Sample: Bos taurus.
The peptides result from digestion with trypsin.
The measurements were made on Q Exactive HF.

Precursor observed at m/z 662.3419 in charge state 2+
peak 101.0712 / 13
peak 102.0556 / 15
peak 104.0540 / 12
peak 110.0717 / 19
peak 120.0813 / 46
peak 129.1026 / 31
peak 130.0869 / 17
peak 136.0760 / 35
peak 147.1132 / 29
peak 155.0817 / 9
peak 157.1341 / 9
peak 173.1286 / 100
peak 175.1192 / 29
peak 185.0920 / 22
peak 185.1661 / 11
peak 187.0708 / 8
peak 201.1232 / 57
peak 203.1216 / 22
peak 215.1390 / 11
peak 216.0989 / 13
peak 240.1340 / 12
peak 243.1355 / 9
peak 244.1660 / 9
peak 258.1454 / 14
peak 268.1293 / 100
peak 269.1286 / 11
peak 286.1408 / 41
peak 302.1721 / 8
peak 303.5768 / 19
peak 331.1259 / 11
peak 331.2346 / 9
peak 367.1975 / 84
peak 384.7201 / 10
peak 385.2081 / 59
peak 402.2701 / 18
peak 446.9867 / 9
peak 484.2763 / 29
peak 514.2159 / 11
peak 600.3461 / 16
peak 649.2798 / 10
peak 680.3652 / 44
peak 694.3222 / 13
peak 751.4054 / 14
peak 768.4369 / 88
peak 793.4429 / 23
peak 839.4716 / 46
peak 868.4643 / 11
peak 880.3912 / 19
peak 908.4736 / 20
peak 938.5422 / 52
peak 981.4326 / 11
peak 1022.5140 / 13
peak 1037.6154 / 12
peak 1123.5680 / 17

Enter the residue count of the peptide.
The peptide is 12 residues long.

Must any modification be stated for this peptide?
No.

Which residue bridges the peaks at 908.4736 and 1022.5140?
The difference is 114.0404, which corresponds to asparagine (N), residue mass 114.0429.

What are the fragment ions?
y1 = 147.1132 | y3 = 331.2346 | y4 = 402.2701 | y6 = 680.3652 | y7 = 793.4429 | y8 = 908.4736 | y9 = 1022.5140 | y10 = 1123.5680 | b2 = 201.1232 | b3 = 302.1721 | y1-18 = 129.1026 | y1-17 = 130.0869 | b5-17 = 514.2159 | a2 = 173.1286 | TND internal = 331.1259 | Imm-Y = 136.0760

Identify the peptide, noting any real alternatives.
* SLTNDIYDAALK, 0.99

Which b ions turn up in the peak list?
b2 and b3.

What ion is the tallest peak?
m/z 173.1286 is labelled a2, which refers to the first 2 residues (SL), charge 1+, minus CO.

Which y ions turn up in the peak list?
y1, y3, y4, y6, y7, y8, y9 and y10.